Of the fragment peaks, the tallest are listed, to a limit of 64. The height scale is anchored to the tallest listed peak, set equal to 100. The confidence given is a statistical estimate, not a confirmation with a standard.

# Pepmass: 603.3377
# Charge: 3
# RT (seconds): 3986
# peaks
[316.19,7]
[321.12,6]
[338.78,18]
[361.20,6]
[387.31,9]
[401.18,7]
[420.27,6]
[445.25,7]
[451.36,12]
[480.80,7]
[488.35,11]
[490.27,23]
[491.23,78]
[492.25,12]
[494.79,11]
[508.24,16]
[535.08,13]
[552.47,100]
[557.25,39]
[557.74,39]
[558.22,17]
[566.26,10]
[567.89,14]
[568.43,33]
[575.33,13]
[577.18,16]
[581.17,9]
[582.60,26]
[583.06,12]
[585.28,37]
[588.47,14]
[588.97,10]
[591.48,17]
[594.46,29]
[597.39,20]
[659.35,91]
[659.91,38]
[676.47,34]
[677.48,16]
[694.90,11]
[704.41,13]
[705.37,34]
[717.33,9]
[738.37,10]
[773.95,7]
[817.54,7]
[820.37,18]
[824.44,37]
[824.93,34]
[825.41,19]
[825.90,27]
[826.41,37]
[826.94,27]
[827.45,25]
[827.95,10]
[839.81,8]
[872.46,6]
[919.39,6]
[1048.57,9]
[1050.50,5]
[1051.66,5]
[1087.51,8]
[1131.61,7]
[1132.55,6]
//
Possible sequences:
1) [TMTpro]-RIFPAVDVDASGTR [secure]
Modifications: a TMTpro tag on the N-terminus; Molecular formula: C73[13C]7H131N21[15N]2O24; Calculated monoisotopic mass: 1806.9913 Da; Explained intensity: 36%; Cleavages seen: 8 of 13; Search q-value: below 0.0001; Neutral mass: 1806.991 Da; Order not shown by the fragments: R1-F3, P4-A5, V8-D9, G12-T13
Identified fragments: {"420.27": "y4", "491.23": "y5", "705.37": "y7", "820.37": "y8", "919.39": "y9", "1087.51": "y11", "361.20": "b3^2", "445.25": "b5^2", "494.79": "b6^2", "552.47": "b7^2", "659.35": "b9^2", "694.90": "b10^2", "738.37": "b11^2", "817.54": "b13^2", "316.19": "y3-NH3", "451.36": "y9-H2O^2", "704.41": "b3-NH3", "872.46": "b5-NH3", "597.39": "precursor-H2O^3", "492.25": "y5+i"}

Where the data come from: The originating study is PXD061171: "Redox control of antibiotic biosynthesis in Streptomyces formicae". In terms of species, the sample is from Streptomyces formicae. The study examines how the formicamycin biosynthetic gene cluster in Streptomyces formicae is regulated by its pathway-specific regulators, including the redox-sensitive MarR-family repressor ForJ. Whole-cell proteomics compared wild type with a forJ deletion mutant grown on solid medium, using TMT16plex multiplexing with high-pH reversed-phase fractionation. Conditions of this sample: material: whole-cell biomass; medium: SFM agar; time: 5 days growth. Digestion protease: trypsin. The measurements used Orbitrap Eclipse as the mass spectrometer and CID for fragmentation. The fragment scans are low resolution (about ±0.5 m/z).